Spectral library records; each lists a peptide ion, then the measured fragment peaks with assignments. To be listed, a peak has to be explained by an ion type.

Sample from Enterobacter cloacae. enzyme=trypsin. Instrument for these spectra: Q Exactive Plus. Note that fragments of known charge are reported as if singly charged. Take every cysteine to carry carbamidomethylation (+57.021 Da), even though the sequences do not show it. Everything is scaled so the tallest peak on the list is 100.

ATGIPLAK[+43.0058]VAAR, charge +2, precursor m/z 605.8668
86.0971 : 36 <immonium L/I>
143.1181 : 20 <int GI-CO>
145.0974 : 4 <a2>
155.0816 : 4 <b2-H2O>
171.1131 : 2 <int GI>
173.0923 : 7 <b2>
175.1192 : 8 <y1>
183.1495 : 5 <int IP-CO>
211.1445 : 4 <int IP>
212.1032 : 28 <b3-H2O>
230.1137 : 10 <b3>
246.1573 : 1 <y2>
254.1490 : 1 <int TGI-H2O>
272.1603 : 1 <int TGI>
282.1819 : 2 <int PLA>
315.2030 : 25 <a4>
317.1919 : 2 <y3>
343.1975 : 5 <b4>
416.2621 : 3 <y4>
587.3652 : 2 <y5>
641.3736 : 2 <y6-NH3>
658.3998 : 8 <y6>
771.4868 : 3 <y7>
851.5126 : 17 <y8-NH3>
868.5374 : 100 <y8>
Certainty: very likely